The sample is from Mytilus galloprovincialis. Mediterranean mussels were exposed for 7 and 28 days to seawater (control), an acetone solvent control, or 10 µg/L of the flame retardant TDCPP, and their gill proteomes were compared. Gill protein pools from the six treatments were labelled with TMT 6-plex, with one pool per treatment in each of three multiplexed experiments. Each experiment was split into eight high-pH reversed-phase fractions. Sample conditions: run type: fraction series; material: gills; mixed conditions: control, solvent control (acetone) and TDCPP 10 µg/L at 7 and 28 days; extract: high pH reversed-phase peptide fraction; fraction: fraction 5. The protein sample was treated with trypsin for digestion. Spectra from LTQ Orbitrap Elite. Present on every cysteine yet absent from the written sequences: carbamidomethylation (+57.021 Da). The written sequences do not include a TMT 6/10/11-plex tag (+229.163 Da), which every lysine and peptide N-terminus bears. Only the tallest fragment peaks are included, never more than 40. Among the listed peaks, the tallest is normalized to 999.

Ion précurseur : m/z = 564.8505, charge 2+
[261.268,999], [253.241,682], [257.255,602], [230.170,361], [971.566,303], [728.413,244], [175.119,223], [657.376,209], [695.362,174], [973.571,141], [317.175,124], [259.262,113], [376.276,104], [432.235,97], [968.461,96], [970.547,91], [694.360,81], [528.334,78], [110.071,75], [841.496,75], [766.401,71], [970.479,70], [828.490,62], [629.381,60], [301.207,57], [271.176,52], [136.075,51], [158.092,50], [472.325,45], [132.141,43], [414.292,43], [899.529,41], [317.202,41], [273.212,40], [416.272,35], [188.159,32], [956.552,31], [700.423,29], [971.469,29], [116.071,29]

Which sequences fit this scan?
* ALNEAILR (confident)

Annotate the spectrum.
[(230.170, "intact tag"), (728.413, "b5"), (175.119, "y1"), (657.376, "b4"), (528.334, "b3"), (841.496, "b6"), (828.490, "y7"), (629.381, "a4"), (301.207, "b1"), (271.176, "y2-NH3"), (158.092, "y1-NH3"), (472.325, "y4"), (414.292, "b2"), (273.212, "a1"), (700.423, "a5")]

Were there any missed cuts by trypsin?
No, none.

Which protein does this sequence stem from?
Uncharacterized protein (MGAL_10B010714, A0A8B6CA98), residues 314 to 321.